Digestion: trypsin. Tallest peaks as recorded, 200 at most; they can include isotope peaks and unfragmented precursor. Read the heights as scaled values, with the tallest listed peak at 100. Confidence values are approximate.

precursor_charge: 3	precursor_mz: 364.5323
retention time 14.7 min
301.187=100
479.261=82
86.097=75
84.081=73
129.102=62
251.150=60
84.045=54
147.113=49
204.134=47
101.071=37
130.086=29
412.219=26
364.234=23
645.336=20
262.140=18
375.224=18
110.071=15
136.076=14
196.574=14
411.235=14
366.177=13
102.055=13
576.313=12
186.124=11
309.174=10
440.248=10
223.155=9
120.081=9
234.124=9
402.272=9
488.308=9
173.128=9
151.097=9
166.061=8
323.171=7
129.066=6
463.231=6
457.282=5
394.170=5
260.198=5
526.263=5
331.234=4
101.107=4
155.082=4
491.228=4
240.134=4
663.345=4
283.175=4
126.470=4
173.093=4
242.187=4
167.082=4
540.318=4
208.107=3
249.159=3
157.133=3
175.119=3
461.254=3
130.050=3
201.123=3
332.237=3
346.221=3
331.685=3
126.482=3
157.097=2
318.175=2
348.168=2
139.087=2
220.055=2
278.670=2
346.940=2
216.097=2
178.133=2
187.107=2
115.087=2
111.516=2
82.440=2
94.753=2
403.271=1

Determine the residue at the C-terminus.
Lysine, symbol K.

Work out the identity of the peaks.
84.045 = immonium Q-NH3; 84.081 = immonium K-NH3; 86.097 = immonium L/I; 101.071 = immonium Q; 101.107 = immonium K; 110.071 = immonium H; 129.102 = y1-H2O; 130.086 = y1-NH3; 147.113 = y1; 151.097 = y3²⁺; 155.082 = internal PG; 186.124 = y2-H2O; 187.107 = y2-NH3; 204.134 = y2; 216.097 = internal SQ; 223.155 = a2; 240.134 = b4²⁺; 251.150 = b2; 283.175 = y3-H2O; 301.187 = y3; 323.171 = b6-H2O²⁺; 346.221 = b3-H2O; 366.177 = internal HID; 411.235 = y4-H2O; 412.219 = y4-NH3; 461.254 = b4-H2O; 463.231 = internal HIDP; 479.261 = b4; 576.313 = b5; 645.336 = b6-H2O; 663.345 = b6

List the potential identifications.
LHIDPSQPGK
Estimated probability: 0.99

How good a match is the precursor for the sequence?
Theoretical m/z 364.5330; mass error -1.9 ppm.